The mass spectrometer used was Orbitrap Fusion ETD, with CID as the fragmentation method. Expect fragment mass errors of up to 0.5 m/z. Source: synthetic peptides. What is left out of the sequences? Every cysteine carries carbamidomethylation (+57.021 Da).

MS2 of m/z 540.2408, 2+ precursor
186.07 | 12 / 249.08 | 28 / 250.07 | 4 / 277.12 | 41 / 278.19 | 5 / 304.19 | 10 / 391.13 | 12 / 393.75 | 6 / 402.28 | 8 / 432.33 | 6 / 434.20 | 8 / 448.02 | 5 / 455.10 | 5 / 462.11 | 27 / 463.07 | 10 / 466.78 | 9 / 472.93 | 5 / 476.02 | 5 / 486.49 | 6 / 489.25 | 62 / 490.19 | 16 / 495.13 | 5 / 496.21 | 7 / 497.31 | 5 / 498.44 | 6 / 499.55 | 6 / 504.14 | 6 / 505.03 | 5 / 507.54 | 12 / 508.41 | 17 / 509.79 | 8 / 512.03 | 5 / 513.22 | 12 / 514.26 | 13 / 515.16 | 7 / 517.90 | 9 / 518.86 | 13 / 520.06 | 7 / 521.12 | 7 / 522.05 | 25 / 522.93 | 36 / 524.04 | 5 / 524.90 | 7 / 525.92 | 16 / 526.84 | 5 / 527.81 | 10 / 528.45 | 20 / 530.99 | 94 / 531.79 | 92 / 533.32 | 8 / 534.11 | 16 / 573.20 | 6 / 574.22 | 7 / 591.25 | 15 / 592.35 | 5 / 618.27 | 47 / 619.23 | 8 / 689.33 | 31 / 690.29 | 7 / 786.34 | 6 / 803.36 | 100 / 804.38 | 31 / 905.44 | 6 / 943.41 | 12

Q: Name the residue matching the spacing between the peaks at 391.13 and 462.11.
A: The gap amounts to 70.98; the matching residue is alanine (A) at residue mass 71.04.

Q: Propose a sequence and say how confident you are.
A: FENAEGQER [secure, 99%]

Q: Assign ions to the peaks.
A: a2 (249.08), b2 (277.12), y2 (304.19), b3 (391.13), y7^2+ (402.28), y3 (432.33), a4 (434.20), b4 (462.11), b4 M+1 (463.07), y8^2+ (466.78), y4 (489.25), y4 M+1 (490.19), precursor-18^2+ (530.99), b5-18 (573.20), b5-17 (574.22), b5 (591.25), b5 M+1 (592.35), y5 (618.27), y5 M+1 (619.23), y6 (689.33), y6 M+1 (690.29), y7-17 (786.34), y7 (803.36), y7 M+1 (804.38), b8 (905.44)

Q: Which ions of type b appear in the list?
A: b2, b3, b4, b5 and b8.